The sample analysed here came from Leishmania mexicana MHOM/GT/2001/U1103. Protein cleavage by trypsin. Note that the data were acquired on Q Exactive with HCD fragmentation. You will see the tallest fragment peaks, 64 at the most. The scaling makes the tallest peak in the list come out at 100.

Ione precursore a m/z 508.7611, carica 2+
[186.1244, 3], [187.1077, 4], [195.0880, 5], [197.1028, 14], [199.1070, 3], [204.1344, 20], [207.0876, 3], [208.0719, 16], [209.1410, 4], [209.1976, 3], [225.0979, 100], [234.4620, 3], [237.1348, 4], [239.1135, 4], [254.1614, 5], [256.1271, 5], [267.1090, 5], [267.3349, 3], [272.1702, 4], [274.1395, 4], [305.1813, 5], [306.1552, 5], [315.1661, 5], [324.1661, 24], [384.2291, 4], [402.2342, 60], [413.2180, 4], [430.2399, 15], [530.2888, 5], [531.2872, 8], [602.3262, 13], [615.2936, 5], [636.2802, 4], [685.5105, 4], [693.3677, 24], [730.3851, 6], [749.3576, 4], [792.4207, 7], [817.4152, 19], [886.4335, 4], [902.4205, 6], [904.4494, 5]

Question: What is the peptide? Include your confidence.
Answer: SHVYGAPTGK, 99%

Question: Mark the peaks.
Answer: 225.0979 -> b2; 402.2342 -> y4; 324.1661 -> b3; 204.1344 -> y2; 197.1028 -> a2; 792.4207 -> y8; 306.1552 -> b3-18; 530.2888 -> y6; 615.2936 -> b6; 256.1271 -> internal-PTG; 305.1813 -> y3; 237.1348 -> internal-HV; 187.1077 -> y2-17; 384.2291 -> y4-18; 209.1410 -> internal-HV-28; 207.0876 -> b2-18; 199.1070 -> internal-PT; 186.1244 -> y2-18
Looks chimeric with: LSSGAATPASR [z=2] - 430.2399 -> y4; 531.2872 -> y5; 602.3262 -> y6; 730.3851 -> y8; 817.4152 -> y9; 904.4494 -> y10